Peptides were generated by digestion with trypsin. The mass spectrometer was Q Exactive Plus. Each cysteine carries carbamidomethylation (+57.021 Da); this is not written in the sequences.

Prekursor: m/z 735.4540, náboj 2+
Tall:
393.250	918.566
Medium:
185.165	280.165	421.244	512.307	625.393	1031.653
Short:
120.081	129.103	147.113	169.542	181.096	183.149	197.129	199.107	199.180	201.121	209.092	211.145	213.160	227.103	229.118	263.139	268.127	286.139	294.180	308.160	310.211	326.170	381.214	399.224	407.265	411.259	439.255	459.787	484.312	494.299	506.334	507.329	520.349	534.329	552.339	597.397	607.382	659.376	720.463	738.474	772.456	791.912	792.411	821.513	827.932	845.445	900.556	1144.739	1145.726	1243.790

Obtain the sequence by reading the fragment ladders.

The precursor has m/z 735.4540 and charge 2+, which gives a neutral mass of 1468.893 Da.

y ions, from the C-terminus, starting at water plus a proton (19.018):
y1 147.113: +128.095 = K
y2 294.180: +147.067 = F
y3 407.265: +113.085 = L/I
y4 520.349: +113.084 = L/I
y6 720.463: +200.114 = a mass that would fit L/I + S, or T + V
y7 821.513: +101.050 = T
y8 918.566: +97.053 = P
y9 1031.653: +113.087 = L/I
y10 1144.739: +113.086 = L/I
y11 1243.790: +99.051 = V
Step from the final y ion to the whole peptide (MH+): 226.11 = a mass that would fit E + P

The b ladder begins at 1.007 (a proton) and is read from the N-terminus:
b2 227.103: +226.096 = a mass that would fit E + P
b3 326.170: +99.067 = V
b4 439.255: +113.085 = L/I
b5 552.339: +113.084 = L/I

Result: [gap 226.096]VLLPT[gap 200.114]LLFK, incomplete where a mass is shown. Each L may be isoleucine.

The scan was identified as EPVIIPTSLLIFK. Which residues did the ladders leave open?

226.096: EP, 226.095 by calculation
200.114: SL, 200.116 by calculation
The peptide's calculated mass is 1468.891 Da.

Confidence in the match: firm
Identified fragments: 120.081 -> Imm-F, 129.103 -> y1-H2O, 147.113 -> y1, 183.149 -> IP-CO internal, 185.165 -> VI-CO internal, 197.129 -> PV internal, 199.107 -> a2, 209.092 -> b2-H2O, 211.145 -> IP internal, 213.160 -> VI internal, 227.103 -> b2, 268.127 -> PTS-H2O internal, 286.139 -> PTS internal, 294.180 -> y2, 308.160 -> b3-H2O, 310.211 -> PVI internal, 326.170 -> b3, 399.224 -> IPTS internal, 407.265 -> y3, 411.259 -> y7++, 421.244 -> b4-H2O, 439.255 -> b4, 459.787 -> y8++, 507.329 -> y9-H2O++, 512.307 -> PTSLL internal, 520.349 -> y4, 534.329 -> b5-H2O, 552.339 -> b5, 625.393 -> PTSLLI internal, 720.463 -> y6, 821.513 -> y7, 900.556 -> y8-H2O, 918.566 -> y8, 1031.653 -> y9, 1144.739 -> y10, 1243.790 -> y11